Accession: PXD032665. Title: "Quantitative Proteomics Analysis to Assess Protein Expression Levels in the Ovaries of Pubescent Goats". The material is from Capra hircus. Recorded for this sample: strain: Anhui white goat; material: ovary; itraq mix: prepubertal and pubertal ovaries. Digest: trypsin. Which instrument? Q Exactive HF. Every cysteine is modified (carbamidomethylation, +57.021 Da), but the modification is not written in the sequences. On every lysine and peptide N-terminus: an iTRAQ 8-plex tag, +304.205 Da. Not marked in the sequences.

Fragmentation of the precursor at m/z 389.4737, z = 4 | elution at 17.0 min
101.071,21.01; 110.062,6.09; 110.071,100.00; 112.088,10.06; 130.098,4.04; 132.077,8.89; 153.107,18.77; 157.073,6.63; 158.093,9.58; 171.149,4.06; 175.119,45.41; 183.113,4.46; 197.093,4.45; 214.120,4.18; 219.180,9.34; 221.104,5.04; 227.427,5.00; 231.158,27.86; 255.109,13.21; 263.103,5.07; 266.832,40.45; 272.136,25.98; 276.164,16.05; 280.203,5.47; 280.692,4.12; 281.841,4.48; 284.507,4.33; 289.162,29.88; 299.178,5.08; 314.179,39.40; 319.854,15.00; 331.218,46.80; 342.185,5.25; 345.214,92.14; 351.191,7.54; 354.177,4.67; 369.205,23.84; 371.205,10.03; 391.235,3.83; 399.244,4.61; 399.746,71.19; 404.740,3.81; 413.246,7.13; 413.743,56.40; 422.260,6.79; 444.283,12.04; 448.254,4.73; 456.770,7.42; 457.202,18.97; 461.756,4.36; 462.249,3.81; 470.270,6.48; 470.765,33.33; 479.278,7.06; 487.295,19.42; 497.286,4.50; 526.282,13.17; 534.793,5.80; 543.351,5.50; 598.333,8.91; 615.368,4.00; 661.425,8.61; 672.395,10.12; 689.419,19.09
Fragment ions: 101.071: immonium Q | 110.071: immonium H | 112.088: immonium R-NH3 | 158.093: y1-NH3 | 175.119: y1 | 231.158: b1++ | 272.136: y2-NH3 | 276.164: b4+++ | 280.692: b2++ | 289.162: y2 | 314.179: b5+++ | 345.214: b3++ | 371.205: y3-NH3 | 404.740: b4-H2O++ | 413.743: b4++ | 461.756: b5-H2O++ | 462.249: b5-NH3++ | 470.270: y4-NH3 | 470.765: b5++ | 487.295: y4 | 526.282: b6-NH3++ | 534.793: b6++ | 543.351: b2-NH3 | 598.333: y5-NH3 | 661.425: a3 | 672.395: b3-NH3 | 689.419: b3
Top candidate: RVEHNQVVNR - very strong
Mods: only the fixed ones
Mass error: -2.3 ppm
Bonds covered: 8 of 9
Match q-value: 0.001
From protein: Thymopoietin (TMPO, A0A8C2NF71)
Residues: 296-305
Species: Capra hircus
Observed mass: 1553.866 Da